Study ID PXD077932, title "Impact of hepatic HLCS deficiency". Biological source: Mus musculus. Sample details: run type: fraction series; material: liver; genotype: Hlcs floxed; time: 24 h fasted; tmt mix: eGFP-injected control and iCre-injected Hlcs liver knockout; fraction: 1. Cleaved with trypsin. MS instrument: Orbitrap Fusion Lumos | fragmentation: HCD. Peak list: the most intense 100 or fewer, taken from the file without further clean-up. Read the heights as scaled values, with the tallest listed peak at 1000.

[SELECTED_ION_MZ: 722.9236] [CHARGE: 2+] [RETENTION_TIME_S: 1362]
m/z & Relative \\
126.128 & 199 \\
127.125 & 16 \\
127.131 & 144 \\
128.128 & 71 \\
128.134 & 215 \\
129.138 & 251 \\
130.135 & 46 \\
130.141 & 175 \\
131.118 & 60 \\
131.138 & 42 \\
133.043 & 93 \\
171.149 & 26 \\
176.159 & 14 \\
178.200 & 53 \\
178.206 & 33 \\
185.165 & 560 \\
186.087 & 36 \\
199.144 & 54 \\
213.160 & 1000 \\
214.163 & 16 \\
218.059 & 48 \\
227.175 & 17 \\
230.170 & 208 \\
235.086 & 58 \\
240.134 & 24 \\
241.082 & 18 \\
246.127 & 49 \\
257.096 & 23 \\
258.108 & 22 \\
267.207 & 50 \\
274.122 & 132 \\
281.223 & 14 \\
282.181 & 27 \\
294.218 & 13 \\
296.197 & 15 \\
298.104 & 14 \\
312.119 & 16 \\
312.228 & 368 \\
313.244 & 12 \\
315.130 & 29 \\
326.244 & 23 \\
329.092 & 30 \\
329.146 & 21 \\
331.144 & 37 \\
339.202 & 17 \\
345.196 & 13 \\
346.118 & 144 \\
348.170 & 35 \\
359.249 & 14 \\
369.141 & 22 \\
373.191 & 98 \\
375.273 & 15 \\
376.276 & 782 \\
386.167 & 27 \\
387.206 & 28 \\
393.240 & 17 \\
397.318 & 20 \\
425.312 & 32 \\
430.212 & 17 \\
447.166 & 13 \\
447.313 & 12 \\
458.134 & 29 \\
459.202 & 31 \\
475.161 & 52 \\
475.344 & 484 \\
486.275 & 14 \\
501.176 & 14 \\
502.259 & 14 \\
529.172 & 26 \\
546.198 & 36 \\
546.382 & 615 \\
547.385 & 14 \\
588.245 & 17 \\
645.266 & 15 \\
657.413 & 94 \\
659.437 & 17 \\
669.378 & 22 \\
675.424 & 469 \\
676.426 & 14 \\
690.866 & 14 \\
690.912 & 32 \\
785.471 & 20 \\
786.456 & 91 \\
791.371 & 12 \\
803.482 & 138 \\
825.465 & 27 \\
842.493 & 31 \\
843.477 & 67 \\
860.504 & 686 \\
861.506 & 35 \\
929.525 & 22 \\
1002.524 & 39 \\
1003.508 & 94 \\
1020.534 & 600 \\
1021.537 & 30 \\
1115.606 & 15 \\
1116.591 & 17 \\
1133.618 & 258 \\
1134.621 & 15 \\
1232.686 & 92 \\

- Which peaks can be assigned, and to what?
  y1+ +K(tmt) 376.276; y2+ +V 475.344; y3+ +A 546.382; y4+ +E 675.424; y5+ +Q 803.482; y6+ +G 860.504; y7+ +C(cam) 1020.534; y8+ +L 1133.618; y9+ +V 1232.686; b2+ +IV 213.160; b3+ +V 312.228; b4+ +L 425.312; y1-NH3+ 359.249; y4-H2O+ 657.413; y5-H2O+ 785.471; y5-NH3+ 786.456; y5-H2O++ 393.240; y6-H2O+ 842.493; y6-NH3+ 843.477; y7-H2O+ 1002.524; y7-NH3+ 1003.508; y7-NH3++ 502.259; y8-H2O+ 1115.606; y8-NH3+ 1116.591; b3-H2O+ 294.218; a2+ 185.165; a4+ 397.318; int VV-CO 171.149; int GQ 186.087; int VV 199.144; int C(cam)G 218.059; int LC(cam)-CO 246.127; int QE 258.108; int LC(cam) 274.122; int GQE 315.130; int QEA 329.146; int LC(cam)G 331.144; int C(cam)GQ 346.118; int VLC(cam) 373.191; int GQEA 386.167; int VLC(cam)G 430.212; int LC(cam)GQ 459.202; int C(cam)GQE 475.161; immonium C(cam) 133.043; cleaved tag 230.170; reporter 126.128; reporter 127.125; reporter 127.131; reporter 128.128; reporter 128.134; reporter 129.138; reporter 130.135; reporter 130.141; reporter 131.138; b2+ isotope 214.163; y3+ isotope 547.385; y4+ isotope 676.426; y6+ isotope 861.506; y7+ isotope 1021.537; y8+ isotope 1134.621

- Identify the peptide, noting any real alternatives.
  IVVLC(cam)GQEAVK(tmt)
Estimated confidence: 0.99

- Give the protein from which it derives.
  Cytochrome P450 2A5 (Cyp2a5, P20852), residues 78 to 88.

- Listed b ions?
  b2, b3 and b4.

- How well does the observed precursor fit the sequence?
  We calculate m/z 722.9234, so the error is +0.3 ppm.